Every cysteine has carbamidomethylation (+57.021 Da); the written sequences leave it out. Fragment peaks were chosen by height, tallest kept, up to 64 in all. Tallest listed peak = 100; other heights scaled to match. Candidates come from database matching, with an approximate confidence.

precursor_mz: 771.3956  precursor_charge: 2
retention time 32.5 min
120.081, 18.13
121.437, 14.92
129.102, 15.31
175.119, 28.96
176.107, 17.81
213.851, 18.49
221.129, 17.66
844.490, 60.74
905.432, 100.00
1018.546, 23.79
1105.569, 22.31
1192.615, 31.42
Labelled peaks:
175.119  y(1) +R
844.490  y(8)
1018.546  y(10) +SS
1105.569  y(11) +S
1192.615  y(12) +S
221.129  a(2)
120.081  F immonium
Hits:
* FTTSSSSPTVTVATR: 90%
Formula: C65H108N18O25
Error: +2.2 ppm
Share of listed intensity explained: 55%
Cleavages seen: 5 of 14
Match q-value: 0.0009

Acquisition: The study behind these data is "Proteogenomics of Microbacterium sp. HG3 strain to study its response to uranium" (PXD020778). Sample source (organism): Microbacterium sp. The sample: strain: HG3. The protease used was trypsin. MS instrument: Q Exactive HF.